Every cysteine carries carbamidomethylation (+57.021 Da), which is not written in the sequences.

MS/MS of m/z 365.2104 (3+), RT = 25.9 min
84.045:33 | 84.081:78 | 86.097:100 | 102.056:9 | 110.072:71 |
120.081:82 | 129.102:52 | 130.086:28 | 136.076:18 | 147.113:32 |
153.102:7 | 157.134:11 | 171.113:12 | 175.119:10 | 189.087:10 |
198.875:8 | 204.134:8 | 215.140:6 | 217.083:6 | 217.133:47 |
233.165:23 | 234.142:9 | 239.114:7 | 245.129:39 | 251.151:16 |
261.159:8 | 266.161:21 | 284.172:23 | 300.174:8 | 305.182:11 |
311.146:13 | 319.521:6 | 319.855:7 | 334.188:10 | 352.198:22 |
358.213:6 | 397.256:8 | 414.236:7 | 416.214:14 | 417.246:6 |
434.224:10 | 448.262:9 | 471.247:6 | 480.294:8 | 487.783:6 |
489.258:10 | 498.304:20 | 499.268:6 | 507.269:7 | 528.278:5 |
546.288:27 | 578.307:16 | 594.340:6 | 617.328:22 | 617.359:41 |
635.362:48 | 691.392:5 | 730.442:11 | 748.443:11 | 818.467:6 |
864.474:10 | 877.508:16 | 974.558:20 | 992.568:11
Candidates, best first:
1. TPFIHTIHK: firm, 99%
Elemental formula: C52H80N14O12; Theoretical neutral mass: 1092.6080 Da; Precursor mass error: +1.2 ppm; Bond coverage: 8 of 8
Fragment ions: y1 (147.113), y2 (284.172), y3 (397.256), y4 (498.304), y5 (635.362), y6 (748.443), y7²⁺ (448.262), y8 (992.568), y1-H2O (129.102), y1-NH3 (130.086), y2-H2O (266.161), y4-H2O (480.294), y6-H2O (730.442), y7-H2O (877.508), y8-H2O (974.558), y8-H2O²⁺ (487.783), b5-H2O (578.307), a2 (171.113), int TI (215.140), int PF-CO (217.133), int FI-CO (233.165), int HT (239.114), int PF (245.129), int IH (251.151), int FI (261.159), int IHT-H2O (334.188), int IHT (352.198), int PFI (358.213), int HTIH (489.258), int FIHT (499.268), K-NH3 immonium (84.081), L/I immonium (86.097), H immonium (110.072), F immonium (120.081)

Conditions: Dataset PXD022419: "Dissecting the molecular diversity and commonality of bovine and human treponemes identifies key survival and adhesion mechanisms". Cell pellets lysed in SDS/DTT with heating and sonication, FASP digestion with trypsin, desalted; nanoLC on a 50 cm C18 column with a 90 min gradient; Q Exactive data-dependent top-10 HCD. Recorded for this sample: organism: Treponema phagedenis; material: cell pellet. enzyme=trypsin. The mass spectrometer was Q Exactive.